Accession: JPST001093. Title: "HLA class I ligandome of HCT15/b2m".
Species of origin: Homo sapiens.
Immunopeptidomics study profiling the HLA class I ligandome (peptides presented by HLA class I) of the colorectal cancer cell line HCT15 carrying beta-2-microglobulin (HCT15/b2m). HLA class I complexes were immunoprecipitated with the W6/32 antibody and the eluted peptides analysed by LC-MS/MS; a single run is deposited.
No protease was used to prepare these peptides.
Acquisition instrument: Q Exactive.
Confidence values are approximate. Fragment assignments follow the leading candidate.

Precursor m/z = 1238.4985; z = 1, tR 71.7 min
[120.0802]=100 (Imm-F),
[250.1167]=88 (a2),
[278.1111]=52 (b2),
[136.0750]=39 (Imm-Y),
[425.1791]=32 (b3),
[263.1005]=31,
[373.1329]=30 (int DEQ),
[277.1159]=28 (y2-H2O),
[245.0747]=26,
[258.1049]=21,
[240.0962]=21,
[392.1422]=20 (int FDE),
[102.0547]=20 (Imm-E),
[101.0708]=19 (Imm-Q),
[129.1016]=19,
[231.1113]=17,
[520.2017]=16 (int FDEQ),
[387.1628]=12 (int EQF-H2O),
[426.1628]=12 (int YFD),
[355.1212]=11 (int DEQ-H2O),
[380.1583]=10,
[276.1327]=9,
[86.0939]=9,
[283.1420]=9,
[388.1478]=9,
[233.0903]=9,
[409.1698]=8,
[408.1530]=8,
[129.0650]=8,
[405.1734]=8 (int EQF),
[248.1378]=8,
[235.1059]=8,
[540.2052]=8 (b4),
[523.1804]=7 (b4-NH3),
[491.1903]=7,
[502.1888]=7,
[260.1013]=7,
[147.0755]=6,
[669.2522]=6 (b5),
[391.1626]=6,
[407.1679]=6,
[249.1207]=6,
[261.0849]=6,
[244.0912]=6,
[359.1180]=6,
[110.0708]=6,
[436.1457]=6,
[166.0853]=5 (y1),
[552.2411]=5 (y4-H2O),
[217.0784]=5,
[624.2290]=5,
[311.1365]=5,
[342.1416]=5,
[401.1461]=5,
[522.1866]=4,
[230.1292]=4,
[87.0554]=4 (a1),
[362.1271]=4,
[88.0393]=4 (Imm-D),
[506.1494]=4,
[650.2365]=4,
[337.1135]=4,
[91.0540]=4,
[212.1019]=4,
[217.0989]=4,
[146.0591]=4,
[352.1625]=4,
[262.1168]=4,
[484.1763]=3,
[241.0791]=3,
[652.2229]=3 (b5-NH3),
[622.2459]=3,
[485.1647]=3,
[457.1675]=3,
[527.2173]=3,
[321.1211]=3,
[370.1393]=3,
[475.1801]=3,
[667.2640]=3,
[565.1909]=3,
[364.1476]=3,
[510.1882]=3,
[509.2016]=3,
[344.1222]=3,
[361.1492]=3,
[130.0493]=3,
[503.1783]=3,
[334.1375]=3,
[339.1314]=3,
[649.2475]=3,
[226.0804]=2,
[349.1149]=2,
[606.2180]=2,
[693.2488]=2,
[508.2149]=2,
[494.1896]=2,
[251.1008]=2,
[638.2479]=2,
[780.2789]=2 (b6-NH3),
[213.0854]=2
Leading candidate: NYFDEQFEF
Match probability: 0.99
Elemental formula: C59H71N11O19
Theoretical neutral mass: 1237.4928 Da
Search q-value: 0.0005
Species: Homo sapiens
Order not shown by the fragments: N1-Y2, Q6-E8